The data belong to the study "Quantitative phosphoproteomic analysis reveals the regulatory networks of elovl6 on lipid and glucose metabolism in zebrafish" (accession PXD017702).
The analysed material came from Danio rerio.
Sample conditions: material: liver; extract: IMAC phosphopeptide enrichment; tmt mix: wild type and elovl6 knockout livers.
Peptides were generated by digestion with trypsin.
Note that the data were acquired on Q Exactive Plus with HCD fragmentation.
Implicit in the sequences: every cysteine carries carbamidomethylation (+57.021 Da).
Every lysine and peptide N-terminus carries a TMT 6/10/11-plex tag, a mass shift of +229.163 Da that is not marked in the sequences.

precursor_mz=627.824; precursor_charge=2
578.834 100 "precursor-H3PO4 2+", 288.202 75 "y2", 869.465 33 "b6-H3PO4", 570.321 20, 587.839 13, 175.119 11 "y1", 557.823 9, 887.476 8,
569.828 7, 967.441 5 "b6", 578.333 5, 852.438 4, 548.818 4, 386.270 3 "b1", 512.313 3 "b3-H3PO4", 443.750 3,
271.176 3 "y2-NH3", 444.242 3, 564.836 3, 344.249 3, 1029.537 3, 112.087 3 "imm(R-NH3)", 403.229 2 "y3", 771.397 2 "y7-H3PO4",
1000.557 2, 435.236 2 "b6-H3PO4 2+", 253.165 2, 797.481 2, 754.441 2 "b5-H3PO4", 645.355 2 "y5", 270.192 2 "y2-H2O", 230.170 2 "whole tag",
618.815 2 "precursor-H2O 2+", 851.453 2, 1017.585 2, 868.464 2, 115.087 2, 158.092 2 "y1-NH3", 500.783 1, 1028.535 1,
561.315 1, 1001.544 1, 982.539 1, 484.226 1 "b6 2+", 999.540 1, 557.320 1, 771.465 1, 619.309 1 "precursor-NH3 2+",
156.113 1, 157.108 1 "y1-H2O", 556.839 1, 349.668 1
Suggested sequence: RGS(+79.97)LEDLR
Chance of being right: 0.99
Modified residues: phosphorylation on S3
Formula: C46[13C]4H89N15[15N]O19P
Monoisotopic mass: 1253.6332 Da
Explained intensity: 70%
Bonds covered: 5 of 7
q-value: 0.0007
Protein match: Uncharacterized protein lima1b isoform X1 (lima1b, A0AC58GRC9)
Precursor neutral mass: 1253.633 Da
Stretches of unproven order: G2-S3, L4-E5